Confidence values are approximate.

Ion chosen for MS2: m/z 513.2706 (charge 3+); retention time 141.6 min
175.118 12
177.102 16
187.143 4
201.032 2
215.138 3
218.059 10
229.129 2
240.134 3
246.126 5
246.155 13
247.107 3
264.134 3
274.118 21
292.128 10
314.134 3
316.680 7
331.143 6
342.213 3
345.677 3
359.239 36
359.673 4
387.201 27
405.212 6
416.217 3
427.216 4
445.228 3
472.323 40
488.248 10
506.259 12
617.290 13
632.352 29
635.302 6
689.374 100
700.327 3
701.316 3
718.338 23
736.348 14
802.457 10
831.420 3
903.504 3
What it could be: {"[+57.0215]-FSITETLGC[+57.0215]ILAR": "40%"}
Peaks accounted for: 175.118 -> y1; 177.102 -> a1; 187.143 -> internal-IT-28; 215.138 -> internal-IT; 218.059 -> internal-GC[+57.0215]; 229.129 -> y2-17; 246.155 -> y2; 264.134 -> a2; 274.118 -> b2-18; 292.128 -> b2; 316.680 -> y5^2; 331.143 -> internal-LGC[+57.0215]; 342.213 -> y3-17; 359.239 -> y3; 387.201 -> b3-18; 405.212 -> b3; 445.228 -> internal-ITET; 472.323 -> y4; 488.248 -> b4-18; 506.259 -> b4; 617.290 -> b5-18; 632.352 -> y5; 635.302 -> b5; 689.374 -> y6; 718.338 -> b6-18; 736.348 -> b6; 802.457 -> y7; 831.420 -> b7-18; 903.504 -> y8

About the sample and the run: Sample origin: Arabidopsis thaliana. For digestion, trypsin was used.